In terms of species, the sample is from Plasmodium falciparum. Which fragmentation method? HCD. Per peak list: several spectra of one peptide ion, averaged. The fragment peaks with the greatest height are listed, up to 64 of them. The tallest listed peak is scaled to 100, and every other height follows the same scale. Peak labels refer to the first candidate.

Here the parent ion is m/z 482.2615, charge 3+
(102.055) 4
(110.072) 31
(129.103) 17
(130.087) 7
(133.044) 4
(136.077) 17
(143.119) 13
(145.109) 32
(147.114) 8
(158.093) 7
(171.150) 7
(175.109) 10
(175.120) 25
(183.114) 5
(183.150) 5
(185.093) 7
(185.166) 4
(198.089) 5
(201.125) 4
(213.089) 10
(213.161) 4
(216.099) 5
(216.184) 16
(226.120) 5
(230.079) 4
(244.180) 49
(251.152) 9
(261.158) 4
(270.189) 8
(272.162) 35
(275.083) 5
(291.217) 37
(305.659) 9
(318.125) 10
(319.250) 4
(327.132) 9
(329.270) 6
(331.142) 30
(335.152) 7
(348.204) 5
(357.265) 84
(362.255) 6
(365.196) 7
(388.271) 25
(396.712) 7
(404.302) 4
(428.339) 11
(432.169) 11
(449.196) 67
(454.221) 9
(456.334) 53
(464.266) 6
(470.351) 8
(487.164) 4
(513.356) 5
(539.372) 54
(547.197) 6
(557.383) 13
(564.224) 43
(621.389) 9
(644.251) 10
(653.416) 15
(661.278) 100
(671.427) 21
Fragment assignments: 175.120 y1 +R, 335.152 y2 +C(+57.02), 449.196 y3 +N, 564.224 y4 +D, 661.278 y5 +P, 331.142 y5^2, 244.180 b1 +(+144.10)-V, 357.265 b2 +I, 456.334 b3 +V, 557.383 b4 +T, 671.427 b5 +N, 158.093 y1-17, 318.125 y2-17, 432.169 y3-17, 547.197 y4-17, 644.251 y5-17, 539.372 b4-18, 653.416 b5-18, 216.184 a1, 329.270 a2, 428.339 a3, 183.114 int(VT-18), 185.093 int(PD-28), 185.166 int(IV-28), 198.089 int(TN-18), 201.125 int(VT), 213.089 int(PD), 213.161 int(IV), 216.099 int(TN), 230.079 int(DN), 275.083 int(NC(+57.02)), 327.132 int(PDN), 487.164 int(PDNC(+57.02)), 133.044 C(cam) immonium, 145.109 tag ion
Peptide call: (+144.10)-VIVTNLPDNC(+57.02)R
Probability: 99%
Next best: none in contention
Modifications: an iTRAQ 4-plex tag on the N-terminus and carbamidomethylation on C10 | Monoisotopic mass: 1443.7626 Da | Bonds covered: 10 of 10